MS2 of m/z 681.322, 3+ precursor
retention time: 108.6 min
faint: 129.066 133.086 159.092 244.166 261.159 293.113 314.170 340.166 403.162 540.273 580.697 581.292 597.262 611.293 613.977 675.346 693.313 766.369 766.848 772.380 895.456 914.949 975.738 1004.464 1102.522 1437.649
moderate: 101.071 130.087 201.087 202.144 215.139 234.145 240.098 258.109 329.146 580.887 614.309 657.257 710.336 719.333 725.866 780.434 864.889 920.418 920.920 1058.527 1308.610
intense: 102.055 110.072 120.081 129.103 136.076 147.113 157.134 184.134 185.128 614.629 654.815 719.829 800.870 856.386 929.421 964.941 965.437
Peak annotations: [(147.113, "y1"), (234.145, "y2"), (780.434, "y6"), (895.456, "y7"), (1058.527, "y8"), (611.293, "y9(2+)"), (1308.610, "y10"), (654.815, "y10(2+)"), (1437.649, "y11"), (719.333, "y11(2+)"), (800.870, "y12(2+)"), (864.889, "y13(2+)"), (929.421, "y14(2+)"), (964.941, "y15(2+)"), (185.128, "b2"), (314.170, "b3"), (129.103, "y1-18"), (130.087, "y1-17"), (710.336, "y11-18(2+)"), (856.386, "y13-17(2+)"), (920.418, "y14-18(2+)"), (920.920, "y14-17(2+)"), (157.134, "a2"), (201.087, "int(AE)"), (240.098, "int(EQ-18)"), (258.109, "int(EQ)"), (293.113, "int(YE)"), (329.146, "int(AEQ)"), (101.071, "imm(Q)"), (102.055, "imm(E)"), (136.076, "imm(Y)"), (719.829, "y11(2+)+i"), (965.437, "y15(2+)+i")]
First choice: IAEQYESYYDYRNLSK
Probability: 99%
Other contenders: -
Theoretical neutral mass: 2040.9429 Da | Matched intensity: 69% | From protein: Dedicator of cytokinesis protein 4 (DOCK4, Q8N1I0) | Location: 1279-1294 | Organism: Homo sapiens | Order taken from the database: Y11-L14

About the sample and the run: The origin of the sample is Homo sapiens. Sample details: method: Q Exactive, LC-MS/MS. Proteolysis was carried out with trypsin. Tandem mass spectra were obtained by HCD.